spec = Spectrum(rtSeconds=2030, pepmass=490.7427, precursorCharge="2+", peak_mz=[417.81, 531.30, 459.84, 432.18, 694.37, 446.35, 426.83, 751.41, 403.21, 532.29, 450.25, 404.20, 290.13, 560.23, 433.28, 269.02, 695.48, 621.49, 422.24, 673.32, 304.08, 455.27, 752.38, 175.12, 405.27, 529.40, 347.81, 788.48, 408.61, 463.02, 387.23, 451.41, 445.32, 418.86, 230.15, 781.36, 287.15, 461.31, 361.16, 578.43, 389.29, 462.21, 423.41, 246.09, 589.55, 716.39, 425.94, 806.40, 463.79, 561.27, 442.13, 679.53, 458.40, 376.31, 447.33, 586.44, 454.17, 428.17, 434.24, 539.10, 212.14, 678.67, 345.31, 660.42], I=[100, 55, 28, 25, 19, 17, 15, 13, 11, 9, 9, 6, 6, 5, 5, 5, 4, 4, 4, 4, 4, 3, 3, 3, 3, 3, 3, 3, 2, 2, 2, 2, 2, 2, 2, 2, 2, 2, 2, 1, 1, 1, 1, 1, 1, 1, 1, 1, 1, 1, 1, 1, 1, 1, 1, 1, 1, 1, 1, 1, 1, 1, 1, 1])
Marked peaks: 175.12 -> y1 | 269.02 -> b4-H2O | 290.13 -> y2 | 347.81 -> y6 2+ | 403.21 -> y3 | 417.81 -> y8-H2O 2+ | 422.24 -> a5 | 426.83 -> y8 2+ | 432.18 -> b5-H2O | 433.28 -> b5-H2O 13C | 446.35 -> y9-H2O 2+ | 450.25 -> b5 | 451.41 -> b5 13C | 455.27 -> y9 2+ | 531.30 -> y5 | 532.29 -> y5 13C | 560.23 -> b7-H2O | 561.27 -> b7-H2O 13C | 673.32 -> b8-H2O | 694.37 -> y6 | 695.48 -> y6 13C | 751.41 -> y7 | 752.38 -> y7 13C | 788.48 -> b9-H2O
Match: AGTGYGAIDR, confident, 99%
PTMs: none | Formula: C41H65N13O15 | Precursor error: -1.5 ppm | Bonds covered: 8 of 9 | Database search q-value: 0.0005 | Taxon: Mesomycoplasma hyopneumoniae

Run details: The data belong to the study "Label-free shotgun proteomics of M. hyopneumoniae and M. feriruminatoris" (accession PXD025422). The study covers Mesomycoplasma hyopneumoniae 232 and Mycoplasma feriruminatoris. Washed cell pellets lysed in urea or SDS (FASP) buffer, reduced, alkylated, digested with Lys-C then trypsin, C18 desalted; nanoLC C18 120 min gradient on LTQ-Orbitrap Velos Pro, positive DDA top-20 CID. Sample conditions: strain: 232; material: cells; medium: Hayflick medium without glucose with 0.5% sodium pyruvate; time: 48 h growth. The digestion used trypsin. Acquisition details: instrument LTQ Orbitrap Velos, fragmentation CID. Fragments were measured at unit resolution, so match them within 0.5 m/z.